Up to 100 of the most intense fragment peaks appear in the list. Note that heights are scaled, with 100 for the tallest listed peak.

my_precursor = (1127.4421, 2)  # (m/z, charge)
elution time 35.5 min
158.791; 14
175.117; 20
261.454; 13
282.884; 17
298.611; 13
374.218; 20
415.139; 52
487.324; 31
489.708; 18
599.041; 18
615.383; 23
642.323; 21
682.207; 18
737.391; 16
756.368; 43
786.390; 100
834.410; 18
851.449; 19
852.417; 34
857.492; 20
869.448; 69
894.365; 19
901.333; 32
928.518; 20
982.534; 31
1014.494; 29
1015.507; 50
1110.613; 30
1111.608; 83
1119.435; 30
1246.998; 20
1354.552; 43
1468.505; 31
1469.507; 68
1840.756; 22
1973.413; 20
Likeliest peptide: C[+39.9949]RDPHHDYC[+57.0215]EDWPEAQR - possible
Neutral mass: 2252.870 Da
Assignments: 786.39 (y6) | 415.14 (b3) | 901.33 (b7) | 1468.51 (b11) | 374.22 (y3) | 175.12 (y1)

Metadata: Derived from Homo sapiens. Recorded for this sample: material: retinal pigment epithelium, organelle-enriched fraction; clinical group: early AMD (Minnesota Grading System stage 2). The enzyme used for digestion was trypsin. MS instrument: Orbitrap Fusion Lumos.